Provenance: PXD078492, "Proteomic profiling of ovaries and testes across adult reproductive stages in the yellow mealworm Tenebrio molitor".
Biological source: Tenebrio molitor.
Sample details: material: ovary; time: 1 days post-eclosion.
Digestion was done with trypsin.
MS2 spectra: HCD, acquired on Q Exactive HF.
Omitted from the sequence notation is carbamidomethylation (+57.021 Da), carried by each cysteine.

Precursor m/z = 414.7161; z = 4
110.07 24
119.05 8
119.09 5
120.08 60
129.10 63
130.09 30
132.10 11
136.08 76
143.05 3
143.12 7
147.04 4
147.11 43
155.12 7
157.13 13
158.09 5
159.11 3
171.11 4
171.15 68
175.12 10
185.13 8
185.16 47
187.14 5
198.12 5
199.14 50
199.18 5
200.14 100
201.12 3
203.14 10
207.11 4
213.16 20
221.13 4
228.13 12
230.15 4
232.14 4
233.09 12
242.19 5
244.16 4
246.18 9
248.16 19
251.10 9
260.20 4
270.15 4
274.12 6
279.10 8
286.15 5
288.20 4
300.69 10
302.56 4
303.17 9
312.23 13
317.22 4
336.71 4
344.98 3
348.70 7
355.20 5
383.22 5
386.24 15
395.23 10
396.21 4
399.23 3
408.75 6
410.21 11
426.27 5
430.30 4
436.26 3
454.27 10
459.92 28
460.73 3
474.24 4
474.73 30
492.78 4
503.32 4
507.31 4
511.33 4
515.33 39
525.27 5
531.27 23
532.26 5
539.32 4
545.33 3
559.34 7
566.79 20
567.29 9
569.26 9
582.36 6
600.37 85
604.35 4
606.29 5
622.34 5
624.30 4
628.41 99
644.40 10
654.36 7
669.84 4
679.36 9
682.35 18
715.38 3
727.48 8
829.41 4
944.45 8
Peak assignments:
* 110.07 = immonium H
* 129.10 = y1-H2O
* 130.09 = y1-NH3
* 136.08 = immonium Y
* 147.11 = y1
* 159.11 = y3²⁺
* 246.18 = y2
* 251.10 = a2
* 279.10 = b2
* 317.22 = y3
* 348.70 = y6²⁺
* 410.21 = prec-H2O⁴⁺
* 430.30 = y4
* 459.92 = y12³⁺
* 559.34 = y5
Peptide candidates: {"YDPREEGLHELAVK": 0.99}
Mods: none; Mass error: +2.3 ppm; Share of listed intensity explained: 23%; Cleavages seen: 7 of 13; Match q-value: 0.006; Protein: Calponin-homology (CH) domain-containing protein (GEV33_006062, A0A8J6HDC3); Protein positions: 1699-1712; Organism: Tenebrio molitor; Order not fixed by the main ion series: Y1-D2, P3-L8
Probably mixed in: VVLVLAGR [z=2] - y1 175.12, b2 199.14, y2 232.14, b3 312.23, y5 515.33, y6 628.41, y7 727.48